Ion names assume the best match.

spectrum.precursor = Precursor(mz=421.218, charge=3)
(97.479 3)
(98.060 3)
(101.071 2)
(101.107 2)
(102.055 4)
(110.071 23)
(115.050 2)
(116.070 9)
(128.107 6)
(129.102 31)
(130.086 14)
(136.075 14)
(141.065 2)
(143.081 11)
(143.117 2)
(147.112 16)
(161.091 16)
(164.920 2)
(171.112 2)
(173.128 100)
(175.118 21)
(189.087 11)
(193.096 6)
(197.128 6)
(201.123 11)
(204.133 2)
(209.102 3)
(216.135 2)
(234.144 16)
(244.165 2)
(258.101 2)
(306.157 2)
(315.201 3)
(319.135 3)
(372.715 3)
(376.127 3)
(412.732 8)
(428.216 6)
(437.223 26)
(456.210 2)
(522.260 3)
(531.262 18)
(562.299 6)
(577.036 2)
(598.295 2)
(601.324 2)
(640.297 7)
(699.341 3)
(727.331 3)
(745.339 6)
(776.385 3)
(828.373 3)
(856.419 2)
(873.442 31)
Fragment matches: Imm-Q at 101.071; Imm-K at 101.107; Imm-E at 102.055; y1-H2O+ at 129.102; y1-NH3+ at 130.086; y1+ at 147.112; int ST-CO at 161.091; a2+ at 173.128; int ST at 189.087; b2+ at 201.123; y2-H2O+ at 216.135; y2+ at 234.144; y7-H2O++ at 428.216; y7++ at 437.223; y9-H2O++ at 522.260; y9++ at 531.262; int PQREES at 727.331; y6+ at 776.385; y7-NH3+ at 856.419; y7+ at 873.442
Match: SLSTPQREESK
Confidence in the match: 0.99
Could also be: n/a
Elemental formula: C51H88N16O21
Monoisotopic mass: 1260.6310 Da
Intensity explained: 65%
Source protein: Arrestin-related trafficking adapter 3 (ALY2, P47029)
Protein positions: 774-784
Measured neutral mass: 1260.632 Da
Order taken from the database: S1-L2, S3-T4, Q6-E9

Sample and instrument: Biological source: Saccharomyces cerevisiae. Experimental condition: material: whole cell lysate, affinity pulldown eluate; medium: YPD; time: mid-exponential phase. The proteins were cleaved with trypsin. The experiment used Q Exactive as its mass spectrometer.